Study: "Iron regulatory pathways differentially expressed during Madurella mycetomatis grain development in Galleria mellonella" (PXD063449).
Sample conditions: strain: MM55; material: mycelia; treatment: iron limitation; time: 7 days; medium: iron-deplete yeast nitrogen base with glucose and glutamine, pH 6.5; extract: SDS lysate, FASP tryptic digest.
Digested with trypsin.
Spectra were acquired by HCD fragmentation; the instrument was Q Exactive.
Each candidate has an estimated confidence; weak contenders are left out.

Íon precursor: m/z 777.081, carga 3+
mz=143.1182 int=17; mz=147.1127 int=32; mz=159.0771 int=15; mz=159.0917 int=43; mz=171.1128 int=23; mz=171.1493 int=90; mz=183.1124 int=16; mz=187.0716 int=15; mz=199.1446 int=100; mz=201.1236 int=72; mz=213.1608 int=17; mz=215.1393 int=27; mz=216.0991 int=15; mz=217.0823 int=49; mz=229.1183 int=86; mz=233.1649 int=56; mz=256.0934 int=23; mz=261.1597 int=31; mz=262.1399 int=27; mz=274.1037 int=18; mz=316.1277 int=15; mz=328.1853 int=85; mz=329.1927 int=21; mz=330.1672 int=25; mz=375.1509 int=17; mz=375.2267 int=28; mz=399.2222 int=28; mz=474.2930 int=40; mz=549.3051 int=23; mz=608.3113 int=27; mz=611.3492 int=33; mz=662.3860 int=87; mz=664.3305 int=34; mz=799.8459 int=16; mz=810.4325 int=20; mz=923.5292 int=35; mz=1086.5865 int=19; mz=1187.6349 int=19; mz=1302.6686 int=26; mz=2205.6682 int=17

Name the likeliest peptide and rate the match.
VVEVLTGTDLDTYLQAHVLDK (prob. 99%)

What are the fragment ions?
147.1127: y1 +K, 262.1399: y2 +D, 375.2267: y3 +L, 474.2930: y4 +V, 611.3492: y5 +H, 810.4325: y7 +QA, 923.5292: y8 +L, 1086.5865: y9 +Y, 1187.6349: y10 +T, 1302.6686: y11 +D, 199.1446: b2 +VV, 328.1853: b3 +E, 171.1493: a2, 256.0934: internal GTD-18, 274.1037: internal GTD, 330.1672: internal TDL, 375.1509: internal TGTD

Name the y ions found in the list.
y1, y2, y3, y4, y5, y7, y8, y9, y10 and y11.

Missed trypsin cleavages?
No missed cleavages.